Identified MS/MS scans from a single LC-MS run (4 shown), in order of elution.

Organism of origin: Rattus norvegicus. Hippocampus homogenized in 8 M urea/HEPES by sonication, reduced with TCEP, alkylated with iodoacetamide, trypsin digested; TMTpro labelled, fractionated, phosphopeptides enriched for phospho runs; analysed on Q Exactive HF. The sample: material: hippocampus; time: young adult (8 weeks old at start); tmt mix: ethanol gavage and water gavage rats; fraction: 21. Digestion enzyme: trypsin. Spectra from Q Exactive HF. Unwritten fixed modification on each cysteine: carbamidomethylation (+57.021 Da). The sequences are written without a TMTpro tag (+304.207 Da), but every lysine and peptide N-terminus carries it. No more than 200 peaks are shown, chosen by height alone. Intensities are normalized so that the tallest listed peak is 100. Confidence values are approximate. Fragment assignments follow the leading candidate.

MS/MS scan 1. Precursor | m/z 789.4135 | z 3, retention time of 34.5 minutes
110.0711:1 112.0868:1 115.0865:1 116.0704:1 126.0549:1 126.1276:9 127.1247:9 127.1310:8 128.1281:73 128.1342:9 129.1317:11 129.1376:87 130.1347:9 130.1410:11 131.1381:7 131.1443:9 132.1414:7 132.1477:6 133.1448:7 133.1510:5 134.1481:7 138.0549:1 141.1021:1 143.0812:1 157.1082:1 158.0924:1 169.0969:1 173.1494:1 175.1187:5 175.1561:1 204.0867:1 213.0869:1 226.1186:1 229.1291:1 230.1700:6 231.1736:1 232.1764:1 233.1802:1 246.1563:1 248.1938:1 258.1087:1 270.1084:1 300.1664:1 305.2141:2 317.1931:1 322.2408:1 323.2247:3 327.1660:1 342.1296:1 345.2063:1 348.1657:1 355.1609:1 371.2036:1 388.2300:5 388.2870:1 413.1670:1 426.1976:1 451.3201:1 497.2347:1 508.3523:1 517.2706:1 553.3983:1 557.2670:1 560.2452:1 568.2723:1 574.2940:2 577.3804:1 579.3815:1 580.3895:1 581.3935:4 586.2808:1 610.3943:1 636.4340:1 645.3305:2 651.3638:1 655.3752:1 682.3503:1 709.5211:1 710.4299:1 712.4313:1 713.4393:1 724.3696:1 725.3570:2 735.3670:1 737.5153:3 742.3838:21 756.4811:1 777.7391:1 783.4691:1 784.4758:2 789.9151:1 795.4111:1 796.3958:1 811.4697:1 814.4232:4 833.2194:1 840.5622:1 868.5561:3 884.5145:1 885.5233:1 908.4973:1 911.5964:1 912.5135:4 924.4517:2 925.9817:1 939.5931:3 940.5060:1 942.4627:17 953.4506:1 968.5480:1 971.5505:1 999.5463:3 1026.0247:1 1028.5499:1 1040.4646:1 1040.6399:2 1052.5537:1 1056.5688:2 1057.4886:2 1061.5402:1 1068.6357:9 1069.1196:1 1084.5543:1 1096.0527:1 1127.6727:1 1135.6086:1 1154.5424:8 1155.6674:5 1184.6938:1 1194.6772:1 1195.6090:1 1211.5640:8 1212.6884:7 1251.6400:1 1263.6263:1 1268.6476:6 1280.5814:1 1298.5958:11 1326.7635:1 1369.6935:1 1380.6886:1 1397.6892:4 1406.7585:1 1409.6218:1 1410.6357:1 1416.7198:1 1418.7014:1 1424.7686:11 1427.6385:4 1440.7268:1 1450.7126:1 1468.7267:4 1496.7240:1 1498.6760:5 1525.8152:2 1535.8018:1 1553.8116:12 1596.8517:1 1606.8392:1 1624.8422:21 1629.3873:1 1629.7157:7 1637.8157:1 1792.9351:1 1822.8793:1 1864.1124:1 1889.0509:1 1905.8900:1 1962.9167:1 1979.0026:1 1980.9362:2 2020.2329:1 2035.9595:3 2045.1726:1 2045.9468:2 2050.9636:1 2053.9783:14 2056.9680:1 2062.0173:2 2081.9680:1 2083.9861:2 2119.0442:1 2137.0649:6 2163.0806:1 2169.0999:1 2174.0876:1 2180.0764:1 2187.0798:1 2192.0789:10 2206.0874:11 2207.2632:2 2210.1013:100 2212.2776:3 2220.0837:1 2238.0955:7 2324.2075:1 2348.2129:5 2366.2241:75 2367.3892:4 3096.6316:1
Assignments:
175.1187: y1+
246.1563: y2+
317.1931: y3+
388.2300: y4+
517.2706: y5+
574.2940: y6+
645.3305: y7+
742.3838: y8+
942.4627: y10+
1057.4886: y11+
1154.5424: y12+
1211.5640: y13+
1298.5958: y14+
1427.6385: y15+
1498.6760: y16+
1629.7157: y17+
737.5153: b1+
868.5561: b2+
939.5931: b3+
1068.6357: b4+
1155.6674: b5+
1212.6884: b6+
655.3752: b7++
1424.7686: b8+
1553.8116: b9+
1624.8422: b10+
1792.9351: b12+
1979.0026: b14+
157.1082: y1-H2O+
158.0924: y1-NH3+
229.1291: y2-NH3+
300.1664: y3-NH3+
371.2036: y4-NH3+
557.2670: y6-NH3+
724.3696: y8-H2O+
725.3570: y8-NH3+
795.4111: y9-H2O+
796.3958: y9-NH3+
924.4517: y10-H2O+
1040.4646: y11-NH3+
1280.5814: y14-H2O+
1409.6218: y15-H2O+
1194.6772: b6-H2O+
1406.7585: b8-H2O+
1535.8018: b9-H2O+
1606.8392: b10-H2O+
2174.0876: b17-H2O+
709.5211: a1+
840.5622: a2+
911.5964: a3+
1040.6399: a4+
1127.6727: a5+
1184.6938: a6+
1525.8152: a9+
1596.8517: a10+
2366.2241: p+
226.1186: int PAG
258.1087: int AGE
270.1084: int GPD
342.1296: int PDE
355.1609: int PAGE
413.1670: int PDEA
426.1976: int PAGEA
497.2347: int PAGEAA
112.0868: immonium R-NH3
305.2141: cleaved tag
126.1276: reporter ion
127.1247: reporter ion
127.1310: reporter ion
128.1281: reporter ion
128.1342: reporter ion
129.1317: reporter ion
129.1376: reporter ion
130.1347: reporter ion
130.1410: reporter ion
131.1381: reporter ion
131.1443: reporter ion
132.1414: reporter ion
132.1477: reporter ion
133.1448: reporter ion
133.1510: reporter ion
134.1481: reporter ion
1410.6357: y15-H2O+ M+1
Leading candidate: KMAESGPDEAPAGEAAAR
Posterior probability: 99%
Bonds covered: 17 of 17 | Protein match: Oxidation resistance protein 1 (Oxr1, Q4V8B0) | Residues: 625-642 | Species: Rattus norvegicus

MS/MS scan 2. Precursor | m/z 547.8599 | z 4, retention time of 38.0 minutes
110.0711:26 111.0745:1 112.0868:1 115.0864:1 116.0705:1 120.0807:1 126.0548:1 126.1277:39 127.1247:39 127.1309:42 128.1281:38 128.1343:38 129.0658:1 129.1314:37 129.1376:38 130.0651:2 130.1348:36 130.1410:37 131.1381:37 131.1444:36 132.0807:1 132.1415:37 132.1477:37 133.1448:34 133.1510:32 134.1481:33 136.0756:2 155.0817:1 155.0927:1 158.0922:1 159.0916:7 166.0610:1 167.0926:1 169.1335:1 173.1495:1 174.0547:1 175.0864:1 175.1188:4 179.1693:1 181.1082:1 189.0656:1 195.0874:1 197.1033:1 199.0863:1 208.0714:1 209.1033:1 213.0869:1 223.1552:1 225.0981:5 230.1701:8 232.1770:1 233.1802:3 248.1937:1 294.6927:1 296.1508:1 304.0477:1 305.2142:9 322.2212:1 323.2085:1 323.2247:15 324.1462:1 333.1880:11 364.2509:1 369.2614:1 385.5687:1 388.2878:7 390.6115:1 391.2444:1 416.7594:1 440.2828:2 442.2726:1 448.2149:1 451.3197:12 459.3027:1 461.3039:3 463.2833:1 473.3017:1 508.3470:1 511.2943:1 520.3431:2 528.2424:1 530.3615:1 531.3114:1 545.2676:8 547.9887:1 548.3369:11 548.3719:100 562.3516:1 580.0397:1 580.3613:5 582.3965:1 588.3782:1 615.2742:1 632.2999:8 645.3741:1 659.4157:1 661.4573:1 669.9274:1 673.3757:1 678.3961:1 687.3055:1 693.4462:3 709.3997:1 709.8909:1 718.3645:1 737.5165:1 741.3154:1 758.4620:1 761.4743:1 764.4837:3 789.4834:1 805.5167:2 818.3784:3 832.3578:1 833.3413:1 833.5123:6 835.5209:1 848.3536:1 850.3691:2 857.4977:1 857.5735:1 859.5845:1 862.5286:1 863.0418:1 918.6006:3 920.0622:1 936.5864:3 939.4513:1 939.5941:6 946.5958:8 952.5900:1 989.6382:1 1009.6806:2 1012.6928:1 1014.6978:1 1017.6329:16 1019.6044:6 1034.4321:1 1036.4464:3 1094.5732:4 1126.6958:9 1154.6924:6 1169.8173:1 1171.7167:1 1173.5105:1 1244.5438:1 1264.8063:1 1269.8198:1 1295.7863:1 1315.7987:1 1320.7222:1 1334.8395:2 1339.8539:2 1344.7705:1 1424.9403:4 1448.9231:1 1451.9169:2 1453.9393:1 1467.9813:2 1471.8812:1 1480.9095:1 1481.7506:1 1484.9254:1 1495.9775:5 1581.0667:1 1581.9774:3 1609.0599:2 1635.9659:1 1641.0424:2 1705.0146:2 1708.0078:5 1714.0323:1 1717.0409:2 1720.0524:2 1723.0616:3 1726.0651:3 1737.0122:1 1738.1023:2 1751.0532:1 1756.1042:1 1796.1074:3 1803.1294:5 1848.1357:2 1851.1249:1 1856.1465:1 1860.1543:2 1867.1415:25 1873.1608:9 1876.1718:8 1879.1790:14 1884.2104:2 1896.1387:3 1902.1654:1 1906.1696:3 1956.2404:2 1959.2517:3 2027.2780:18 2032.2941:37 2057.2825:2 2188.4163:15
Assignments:
451.3197: y1+
580.3613: y2+
693.4462: y3+
764.4837: y4+
835.5209: y5+
1019.6044: y7+
1451.9169: y8+
737.5165: b1+
369.2614: b1++
1169.8173: b2+
390.6115: b2+++
1424.9403: b5+
1495.9775: b6+
1609.0599: b7+
1738.1023: b8+
580.0397: b8+++
562.3516: y2-H2O+
1467.9813: a6+
1581.0667: a7+
2188.4163: p+
305.2142: cleaved tag
126.1277: reporter ion
127.1247: reporter ion
127.1309: reporter ion
128.1281: reporter ion
128.1343: reporter ion
129.1314: reporter ion
129.1376: reporter ion
130.1348: reporter ion
130.1410: reporter ion
131.1381: reporter ion
131.1444: reporter ion
132.1415: reporter ion
132.1477: reporter ion
133.1448: reporter ion
133.1510: reporter ion
134.1481: reporter ion
Leading candidate: KKPSAALEK
Posterior probability: 90%
Bonds covered: 7 of 8

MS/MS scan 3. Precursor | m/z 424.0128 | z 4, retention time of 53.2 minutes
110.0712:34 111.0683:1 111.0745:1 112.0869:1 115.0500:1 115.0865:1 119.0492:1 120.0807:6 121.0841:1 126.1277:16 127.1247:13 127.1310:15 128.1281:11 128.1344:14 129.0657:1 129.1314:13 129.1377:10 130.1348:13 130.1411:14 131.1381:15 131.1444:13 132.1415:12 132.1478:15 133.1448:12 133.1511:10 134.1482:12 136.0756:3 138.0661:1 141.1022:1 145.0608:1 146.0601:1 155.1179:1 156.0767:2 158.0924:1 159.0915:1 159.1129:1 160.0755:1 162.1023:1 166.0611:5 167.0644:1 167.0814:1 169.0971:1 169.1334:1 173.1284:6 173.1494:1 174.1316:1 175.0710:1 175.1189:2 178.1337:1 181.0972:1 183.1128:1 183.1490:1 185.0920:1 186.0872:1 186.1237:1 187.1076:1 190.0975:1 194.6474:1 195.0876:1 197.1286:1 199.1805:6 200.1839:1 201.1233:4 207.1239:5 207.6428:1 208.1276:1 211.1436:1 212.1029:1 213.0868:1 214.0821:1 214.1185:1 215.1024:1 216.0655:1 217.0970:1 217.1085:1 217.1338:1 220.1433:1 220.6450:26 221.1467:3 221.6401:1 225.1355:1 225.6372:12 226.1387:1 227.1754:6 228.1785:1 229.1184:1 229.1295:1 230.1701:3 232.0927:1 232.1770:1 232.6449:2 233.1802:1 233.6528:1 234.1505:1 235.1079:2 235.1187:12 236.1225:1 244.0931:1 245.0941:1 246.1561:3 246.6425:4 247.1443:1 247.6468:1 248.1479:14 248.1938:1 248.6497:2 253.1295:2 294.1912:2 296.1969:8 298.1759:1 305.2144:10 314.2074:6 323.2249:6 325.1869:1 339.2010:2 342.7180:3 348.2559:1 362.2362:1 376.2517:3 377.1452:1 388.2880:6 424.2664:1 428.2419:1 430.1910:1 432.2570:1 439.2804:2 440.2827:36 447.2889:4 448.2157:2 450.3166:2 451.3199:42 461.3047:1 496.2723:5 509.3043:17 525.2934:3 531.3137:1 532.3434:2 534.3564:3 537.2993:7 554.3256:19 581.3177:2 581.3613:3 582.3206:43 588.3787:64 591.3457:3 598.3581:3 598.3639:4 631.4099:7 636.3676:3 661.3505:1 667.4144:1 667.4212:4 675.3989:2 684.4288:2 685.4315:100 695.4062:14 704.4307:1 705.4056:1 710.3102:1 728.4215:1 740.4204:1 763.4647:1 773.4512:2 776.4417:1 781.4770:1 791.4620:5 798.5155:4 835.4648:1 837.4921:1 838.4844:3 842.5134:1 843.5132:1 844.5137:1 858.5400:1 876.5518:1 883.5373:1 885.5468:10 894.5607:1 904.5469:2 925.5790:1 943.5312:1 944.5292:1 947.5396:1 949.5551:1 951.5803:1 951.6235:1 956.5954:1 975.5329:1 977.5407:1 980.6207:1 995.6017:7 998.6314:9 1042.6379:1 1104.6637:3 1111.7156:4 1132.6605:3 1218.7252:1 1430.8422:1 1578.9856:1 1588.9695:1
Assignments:
451.3199: y1+
588.3787: y2+
685.4315: y3+
798.5155: y4+
885.5468: y5+
998.6314: y6+
1111.7156: y7+
582.3206: b2+
695.4062: b3+
667.4212: y3-H2O+
980.6207: y6-H2O+
791.4620: b4-NH3+
554.3256: a2+
667.4144: a3+
173.1284: int LS-CO
183.1128: int LS-H2O
183.1490: int LP-CO
199.1805: int LL-CO
201.1233: int LS
207.1239: int PH-CO
211.1436: int LP
227.1754: int LL
235.1187: int PH
296.1969: int LLS-H2O
298.1759: int SLP
314.2074: int LLS
110.0712: immonium H
136.0756: immonium Y
305.2144: cleaved tag
126.1277: reporter ion
127.1247: reporter ion
127.1310: reporter ion
128.1281: reporter ion
128.1344: reporter ion
129.1314: reporter ion
129.1377: reporter ion
130.1348: reporter ion
130.1411: reporter ion
131.1381: reporter ion
131.1444: reporter ion
132.1415: reporter ion
132.1478: reporter ion
133.1448: reporter ion
133.1511: reporter ion
134.1482: reporter ion
111.0745: immonium H M+1
174.1316: int LS-CO M+1
200.1839: int LL-CO M+1
208.1276: int PH-CO M+1
228.1785: int LL M+1
236.1225: int PH M+1
Leading candidate: NYLLSLPHK
Posterior probability: 99%
Bonds covered: 7 of 8 | Protein match: Mitogen-activated protein kinase 1 (Mapk1, P63086) | Residues: 260-268 | Species: Rattus norvegicus

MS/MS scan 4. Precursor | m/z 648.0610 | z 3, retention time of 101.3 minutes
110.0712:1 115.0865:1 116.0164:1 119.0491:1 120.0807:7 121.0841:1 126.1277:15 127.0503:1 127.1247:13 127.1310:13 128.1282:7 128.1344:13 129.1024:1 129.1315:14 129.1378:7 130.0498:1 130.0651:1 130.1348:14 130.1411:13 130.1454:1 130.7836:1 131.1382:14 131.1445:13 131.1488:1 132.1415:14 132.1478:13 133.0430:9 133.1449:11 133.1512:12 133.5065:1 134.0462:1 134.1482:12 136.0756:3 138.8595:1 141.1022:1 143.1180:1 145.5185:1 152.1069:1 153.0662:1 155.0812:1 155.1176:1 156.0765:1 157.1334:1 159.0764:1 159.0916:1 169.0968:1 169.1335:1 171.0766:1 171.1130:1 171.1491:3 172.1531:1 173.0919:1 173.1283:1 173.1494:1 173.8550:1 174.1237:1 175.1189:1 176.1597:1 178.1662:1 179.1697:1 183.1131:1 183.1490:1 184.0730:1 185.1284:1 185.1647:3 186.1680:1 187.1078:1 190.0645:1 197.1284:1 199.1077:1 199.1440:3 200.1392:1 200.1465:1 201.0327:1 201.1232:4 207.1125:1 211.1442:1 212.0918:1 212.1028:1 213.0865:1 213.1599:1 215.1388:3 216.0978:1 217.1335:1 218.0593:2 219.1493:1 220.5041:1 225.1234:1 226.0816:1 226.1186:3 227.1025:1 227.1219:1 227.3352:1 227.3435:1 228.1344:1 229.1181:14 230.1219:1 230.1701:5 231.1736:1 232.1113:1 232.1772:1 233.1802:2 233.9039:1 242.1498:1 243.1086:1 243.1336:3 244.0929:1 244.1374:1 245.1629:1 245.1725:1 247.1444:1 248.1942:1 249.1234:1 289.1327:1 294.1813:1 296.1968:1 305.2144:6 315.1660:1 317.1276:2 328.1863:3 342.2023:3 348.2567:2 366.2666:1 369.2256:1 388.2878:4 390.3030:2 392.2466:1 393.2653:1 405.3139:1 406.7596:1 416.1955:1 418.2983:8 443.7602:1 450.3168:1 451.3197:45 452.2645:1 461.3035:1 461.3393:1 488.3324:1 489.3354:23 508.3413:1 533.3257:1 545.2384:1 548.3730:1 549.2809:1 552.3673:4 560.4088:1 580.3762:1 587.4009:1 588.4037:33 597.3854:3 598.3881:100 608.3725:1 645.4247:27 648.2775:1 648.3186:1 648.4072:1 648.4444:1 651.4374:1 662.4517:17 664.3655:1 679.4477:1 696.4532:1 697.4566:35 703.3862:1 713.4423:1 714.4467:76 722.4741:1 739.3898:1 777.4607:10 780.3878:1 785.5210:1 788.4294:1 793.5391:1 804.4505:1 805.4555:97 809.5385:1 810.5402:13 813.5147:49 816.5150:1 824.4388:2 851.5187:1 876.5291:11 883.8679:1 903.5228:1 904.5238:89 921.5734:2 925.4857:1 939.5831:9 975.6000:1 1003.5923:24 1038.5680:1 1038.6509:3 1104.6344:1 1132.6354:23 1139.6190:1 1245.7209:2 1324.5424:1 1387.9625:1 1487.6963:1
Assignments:
451.3197: y1+
598.3881: y2+
697.4566: y3+
810.5402: y4+
939.5831: y5+
1038.6509: y6+
452.2645: y9+++
418.2983: b1+
489.3354: b2+
588.4037: b3+
645.4247: b4+
805.4555: b5+
904.5238: b6+
1003.5923: b7+
1132.6354: b8+
1245.7209: b9+
580.3762: y2-H2O+
679.4477: y3-H2O+
921.5734: y5-H2O+
390.3030: a1+
461.3393: a2+
560.4088: a3+
777.4607: a5+
876.5291: a6+
975.6000: a7+
1104.6344: a8+
143.1180: int AV-CO
171.1130: int AV
171.1491: int VV-CO
185.1647: int LV-CO
190.0645: int GC-CO
199.1440: int VV
201.1232: int VE-CO
213.1599: int LV
215.1388: int EL-CO
218.0593: int GC
219.1493: int VF-CO
225.1234: int EL-H2O
228.1344: int AVG
229.1181: int VE
243.1336: int EL
247.1444: int VF
317.1276: int VGC
328.1863: int VVE
342.2023: int VEL
416.1955: int VGCV
120.0807: immonium F
133.0430: immonium C(cam)
305.2144: cleaved tag
126.1277: reporter ion
127.1247: reporter ion
127.1310: reporter ion
128.1282: reporter ion
128.1344: reporter ion
129.1315: reporter ion
129.1378: reporter ion
130.1348: reporter ion
130.1411: reporter ion
130.1454: reporter ion
131.1382: reporter ion
131.1445: reporter ion
131.1488: reporter ion
132.1415: reporter ion
132.1478: reporter ion
133.1449: reporter ion
133.1512: reporter ion
134.1482: reporter ion
121.0841: immonium F M+1
172.1531: int VV-CO M+1
186.1680: int LV-CO M+1
200.1465: int VV M+1
230.1219: int VE M+1
244.1374: int EL M+1
Leading candidate: LAVGCVVELVFK
Posterior probability: 99%
Bonds covered: 11 of 11 | Protein match: Histone deacetylase 4 (Hdac4, Q99P99) | Residues: 766-777 | Species: Rattus norvegicus